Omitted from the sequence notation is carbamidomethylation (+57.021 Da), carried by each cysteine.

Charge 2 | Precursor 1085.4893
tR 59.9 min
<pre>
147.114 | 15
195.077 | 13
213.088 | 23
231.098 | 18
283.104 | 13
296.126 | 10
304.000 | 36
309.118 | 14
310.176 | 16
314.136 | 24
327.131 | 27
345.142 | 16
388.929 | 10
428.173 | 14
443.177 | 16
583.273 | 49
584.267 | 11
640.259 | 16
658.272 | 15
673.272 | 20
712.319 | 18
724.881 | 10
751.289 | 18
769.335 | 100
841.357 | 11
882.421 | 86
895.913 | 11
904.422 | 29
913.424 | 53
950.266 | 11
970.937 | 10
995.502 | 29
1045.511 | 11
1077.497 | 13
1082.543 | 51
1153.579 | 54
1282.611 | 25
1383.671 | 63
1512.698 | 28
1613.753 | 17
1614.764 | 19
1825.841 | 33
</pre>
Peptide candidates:
- ETNPDTETEASILGESGEYK	near certain
Elemental formula: C90H140N22O40
Theoretical neutral mass: 2168.9597 Da
Precursor error: +2.0 ppm
Explained intensity: 81%
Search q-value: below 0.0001
Source protein: Peptidyl-tRNA hydrolase 2, mitochondrial (PTRH2, Q3ZBL5)
Position in protein: 47-66
Measured neutral mass: 2168.964 Da
Order not shown by the fragments: E1-T2, P4-D5, S16-E18
Fragment annotation: 147.114: y1+ | 213.088: b2-H2O+ | 231.098: b2+ | 296.126: internal PDT-H2O | 310.176: y2+ | 314.136: internal PDT | 327.131: b3-H2O+ | 345.142: b3+ | 443.177: internal PDTE | 583.273: y5+ | 640.259: b6-H2O+ | 658.272: b6+ | 673.272: internal PDTETE | 712.319: y6+ | 769.335: y7+ | 882.421: y8+ | 904.422: y17-H2O++ | 913.424: y17++ | 995.502: y9+ | 1082.543: y10+ | 1153.579: y11+ | 1282.611: y12+ | 1383.671: y13+ | 1512.698: y14+ | 1613.753: y15+ | 1614.764: y15+ isotope | 1825.841: y17+

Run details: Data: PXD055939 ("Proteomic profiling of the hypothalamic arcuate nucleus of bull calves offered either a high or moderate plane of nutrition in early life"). Derived from Bos taurus. Recorded for this sample: material: hypothalamic arcuate nucleus. Digest: trypsin. The spectra come from Q Exactive HF, and fragmentation was by HCD.